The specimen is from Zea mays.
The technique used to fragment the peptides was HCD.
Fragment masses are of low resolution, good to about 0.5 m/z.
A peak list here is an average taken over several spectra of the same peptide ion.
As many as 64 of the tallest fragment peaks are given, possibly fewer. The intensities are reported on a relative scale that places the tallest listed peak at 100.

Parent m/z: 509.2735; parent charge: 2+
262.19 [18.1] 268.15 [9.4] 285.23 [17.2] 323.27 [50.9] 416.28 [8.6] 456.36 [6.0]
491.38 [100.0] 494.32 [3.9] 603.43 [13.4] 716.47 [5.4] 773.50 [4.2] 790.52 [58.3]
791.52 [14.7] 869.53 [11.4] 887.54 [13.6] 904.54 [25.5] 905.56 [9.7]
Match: LNGMLINDK
Posterior probability: 99%
Other contenders: none found
Mods: none
Elemental formula: C43H76N12O14S
Backbone bonds with an ion: 5 of 8
Residues whose order the peaks leave open: L5-N7, D8-K9
Explained peaks:
262.19 [18.1] [y2] 268.15 [9.4] [b3-NH3] 285.23 [17.2] [b3] 323.27 [50.9] [n/a] 416.28 [8.6] [b4] 456.36 [6.0] [n/a]
491.38 [100.0] [n/a] 494.32 [3.9] [n/a] 603.43 [13.4] [n/a] 716.47 [5.4] [y6-NH3] 773.50 [4.2] [y7-NH3] 790.52 [58.3] [y7]
791.52 [14.7] [y7 iso1] 869.53 [11.4] [n/a] 887.54 [13.6] [y8-NH3] 904.54 [25.5] [y8] 905.56 [9.7] [y8 iso1]